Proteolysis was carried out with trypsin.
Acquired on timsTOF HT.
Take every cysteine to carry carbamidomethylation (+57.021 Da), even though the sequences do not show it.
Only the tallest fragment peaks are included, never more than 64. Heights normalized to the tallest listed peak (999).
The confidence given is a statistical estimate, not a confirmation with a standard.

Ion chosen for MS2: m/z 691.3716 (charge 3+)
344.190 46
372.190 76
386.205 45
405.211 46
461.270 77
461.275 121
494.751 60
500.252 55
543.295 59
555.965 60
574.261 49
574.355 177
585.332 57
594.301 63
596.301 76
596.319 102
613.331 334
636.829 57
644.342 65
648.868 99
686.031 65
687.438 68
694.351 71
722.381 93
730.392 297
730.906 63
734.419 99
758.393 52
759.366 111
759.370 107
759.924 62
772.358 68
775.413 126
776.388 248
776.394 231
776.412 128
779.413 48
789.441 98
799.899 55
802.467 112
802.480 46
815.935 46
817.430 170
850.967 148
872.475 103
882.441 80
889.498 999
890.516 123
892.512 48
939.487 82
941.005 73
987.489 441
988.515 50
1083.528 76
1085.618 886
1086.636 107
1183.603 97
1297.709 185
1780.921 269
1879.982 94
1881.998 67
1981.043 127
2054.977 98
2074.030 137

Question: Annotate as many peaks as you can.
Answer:
  372.190 b4
  386.205 internal SGIQ
  405.211 internal QIY
  461.270 y4
  500.252 b5
  574.355 y5
  585.332 a6
  596.301 b6-NH3
  613.331 b6
  648.868 y12++
  687.438 y6
  730.392 y13++
  758.393 b7-H2O
  759.366 b7-NH3
  776.394 b7
  802.467 y7
  850.967 y15++
  872.475 y8-NH3
  889.498 y8
  987.489 b9
  1085.618 y10
  1183.603 b11

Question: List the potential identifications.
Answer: NSGIQIYPNPVSDILNVTK
Match probability: 0.99

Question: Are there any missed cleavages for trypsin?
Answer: Missed sites: 0.

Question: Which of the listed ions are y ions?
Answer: y4, y5, y6, y7, y8, y10, y12, y13 and y15.